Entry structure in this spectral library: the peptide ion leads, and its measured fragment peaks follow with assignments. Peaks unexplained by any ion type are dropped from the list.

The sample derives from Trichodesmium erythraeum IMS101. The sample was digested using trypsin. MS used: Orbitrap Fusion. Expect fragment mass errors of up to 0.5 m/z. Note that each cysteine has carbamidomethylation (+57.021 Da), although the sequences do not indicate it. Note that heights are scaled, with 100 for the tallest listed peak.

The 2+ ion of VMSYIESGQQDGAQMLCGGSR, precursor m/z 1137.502
231.15 (26.9) b2
300.15 (43.7) b3-H2O
318.12 (35.0) b3
376.15 (85.0) y4
536.20 (60.4) y5
649.32 (40.3) y6
762.29 (26.2) y7-H2O
780.37 (74.3) y7
781.39 (36.0) y7 M+1
908.31 (42.1) y8
1036.50 (100.0) y10
1037.45 (35.4) y10 M+1
1151.50 (63.3) y11
1261.51 (28.2) y12-H2O
1279.46 (31.2) y12
1551.64 (32.0) y15
1552.70 (21.8) y15 M+1
1680.73 (34.9) y16
1681.76 (28.9) y16 M+1
Estimated probability: 99%

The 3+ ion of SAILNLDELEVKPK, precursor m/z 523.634
129.11 (88.5) y1-H2O
131.13 (100.0) a2
147.10 (56.0) y1
159.10 (59.9) b2
226.11 (50.8) y2-H2O
244.10 (98.9) y2 or a3
272.19 (54.6) b3
372.17 (61.3) y3
471.34 (87.1) y4
593.31 (71.9) y10^2+
600.37 (61.8) y5
649.87 (40.0) y11^2+
713.47 (90.9) y6
957.52 (68.6) y8
1070.56 (44.7) y9
1184.57 (39.1) y10
Estimated probability: 99%

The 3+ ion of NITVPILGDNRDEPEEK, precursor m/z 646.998
147.04 (10.6) y1
200.14 (92.7) a2
211.08 (23.7) b2-NH3
228.10 (30.6) b2
258.20 (13.2) y2-H2O
311.10 (36.4) b3-H2O
329.10 (23.8) b3
405.19 (9.5) y3
502.27 (19.0) y4
613.28 (15.9) y5-H2O
631.25 (15.7) y5
651.79 (13.7) y11^2+
756.85 (100.0) y13^2+
856.31 (9.7) y15^2+
1016.51 (11.5) y8
1188.49 (20.1) y10
1301.61 (21.5) y11
1511.75 (10.9) y13
1512.76 (10.3) y13 M+1
Estimated probability: 99%

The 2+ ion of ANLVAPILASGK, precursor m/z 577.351
147.09 (6.5) y1
169.04 (18.6) b2-NH3
186.11 (87.6) b2
271.17 (7.5) a3
282.18 (14.9) b3-NH3
291.21 (16.4) y3
299.16 (42.8) b3
343.23 (9.9) y7^2+
362.22 (23.5) y4
370.25 (7.5) a4
381.20 (7.3) b4-NH3
398.27 (6.2) b4
475.26 (38.5) y5
476.23 (10.9) y5 M+1
588.29 (13.5) y6
667.38 (21.9) y7-H2O
685.38 (100.0) y7
686.39 (31.2) y7 M+1
738.42 (7.0) y8-H2O
756.42 (97.6) y8
855.49 (47.9) y9
856.55 (21.2) y9 M+1
968.56 (10.6) y10
Estimated probability: 99%

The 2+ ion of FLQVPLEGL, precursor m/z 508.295
132.03 (55.7) y1
189.07 (68.9) y2
233.19 (62.0) a2
261.11 (43.2) b2
300.10 (22.8) y3-H2O
318.11 (13.7) y3
389.17 (100.0) b3
390.12 (14.1) b3 M+1
431.21 (10.1) y4
460.25 (16.4) a4
488.23 (20.6) b4
528.28 (41.8) y5
529.30 (12.4) y5 M+1
568.20 (7.2) b5-NH3
585.27 (16.5) b5
586.35 (8.4) b5 M+1
698.36 (8.7) b6
Estimated probability: 99%